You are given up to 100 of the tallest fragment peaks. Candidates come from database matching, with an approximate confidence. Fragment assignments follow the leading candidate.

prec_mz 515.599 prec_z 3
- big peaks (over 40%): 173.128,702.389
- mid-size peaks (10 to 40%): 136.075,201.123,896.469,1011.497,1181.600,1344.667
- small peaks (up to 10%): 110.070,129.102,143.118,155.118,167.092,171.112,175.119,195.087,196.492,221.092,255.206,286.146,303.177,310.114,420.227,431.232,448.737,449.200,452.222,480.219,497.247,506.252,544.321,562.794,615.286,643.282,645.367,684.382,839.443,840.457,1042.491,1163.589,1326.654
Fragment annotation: Imm-H at 110.070 | Imm-Y at 136.075 | internal GI-28 at 143.118 | internal GH-28 at 167.092 | internal GI at 171.112 | a2 at 173.128 | y1 at 175.119 | internal GH at 195.087 | b2 at 201.123 | internal YG at 221.092 | y2 at 303.177 | internal DGH at 310.114 | y7^2+ at 420.227 | y3 at 431.232 | y8^2+ at 448.737 | internal YGID at 449.200 | y9-18^2+ at 497.247 | y9^2+ at 506.252 | y4 at 544.321 | y10^2+ at 562.794 | y5 at 645.367 | y6-18 at 684.382 | y6 at 702.389 | y7 at 839.443 | y8 at 896.469 | y9 at 1011.497 | y11-18 at 1163.589 | y11 at 1181.600 | y12-18 at 1326.654 | y12 at 1344.667
Putative peptide: TVYGIDGHGTIQQR (high)
Modified residues: none
Chemical formula: C66H105N21O22
Calculated mass: 1543.7743 Da
Share of listed intensity explained: 90%
Cleavages seen: 12 of 13
Protein match: Thiamine phosphate synthase/TenI domain-containing protein (SMACR_02265, A0A8S8ZJF8)
Species: Sordaria macrospora
Observed mass: 1543.775 Da
Order taken from the database: T1-V2

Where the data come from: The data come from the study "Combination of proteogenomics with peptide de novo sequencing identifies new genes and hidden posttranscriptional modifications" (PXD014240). Derived from Sordaria macrospora. Protease: trypsin.